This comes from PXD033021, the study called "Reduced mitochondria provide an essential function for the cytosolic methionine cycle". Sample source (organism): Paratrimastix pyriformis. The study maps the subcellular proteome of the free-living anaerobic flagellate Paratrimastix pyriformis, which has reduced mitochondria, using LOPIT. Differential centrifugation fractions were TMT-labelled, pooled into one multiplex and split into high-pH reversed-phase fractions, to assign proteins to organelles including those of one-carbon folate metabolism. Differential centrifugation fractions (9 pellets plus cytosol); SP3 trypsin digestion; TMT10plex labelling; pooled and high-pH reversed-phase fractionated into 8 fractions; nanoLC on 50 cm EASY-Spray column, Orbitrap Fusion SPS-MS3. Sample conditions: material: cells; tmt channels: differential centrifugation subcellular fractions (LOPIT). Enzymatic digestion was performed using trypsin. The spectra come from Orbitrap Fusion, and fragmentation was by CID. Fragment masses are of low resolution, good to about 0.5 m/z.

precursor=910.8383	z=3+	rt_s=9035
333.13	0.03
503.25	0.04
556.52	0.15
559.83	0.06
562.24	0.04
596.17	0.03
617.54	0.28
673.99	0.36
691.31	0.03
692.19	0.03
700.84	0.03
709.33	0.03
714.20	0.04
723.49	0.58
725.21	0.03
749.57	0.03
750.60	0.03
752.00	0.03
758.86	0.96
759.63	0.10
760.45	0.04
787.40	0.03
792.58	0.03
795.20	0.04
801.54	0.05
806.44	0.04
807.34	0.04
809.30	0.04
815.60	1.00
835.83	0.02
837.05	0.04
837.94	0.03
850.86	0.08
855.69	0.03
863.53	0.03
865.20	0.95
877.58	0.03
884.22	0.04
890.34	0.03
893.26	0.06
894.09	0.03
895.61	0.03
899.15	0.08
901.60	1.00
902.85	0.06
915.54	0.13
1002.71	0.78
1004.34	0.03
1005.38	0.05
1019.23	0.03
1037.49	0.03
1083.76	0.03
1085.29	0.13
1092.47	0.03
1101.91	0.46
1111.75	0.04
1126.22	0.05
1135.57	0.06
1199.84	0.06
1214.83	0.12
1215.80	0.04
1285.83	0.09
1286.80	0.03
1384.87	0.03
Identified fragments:
b9++: 617.54
b10++: 673.99
b11++: 723.49
y14++: 749.57
b12++: 758.86
b13++: 815.60
y16++: 863.53
b14++: 865.20
b6: 877.58
y8: 901.60
b15++: 915.54
y9: 1002.71
y10-H2O: 1083.76
b18++: 1085.29
y10: 1101.91
b20++: 1199.84
y11: 1214.83
y12: 1285.83
y12 isotope: 1286.80
y13: 1384.87
Top hit: [+229.1629]-DHNPLAQIDLVALVTPEITQSAR
Confidence: firm, 99%
Runners-up: none
Monoisotopic mass: 2729.4915 Da
Precursor error: +0.6 ppm
Intensity explained: 79%
Neutral mass: 2729.493 Da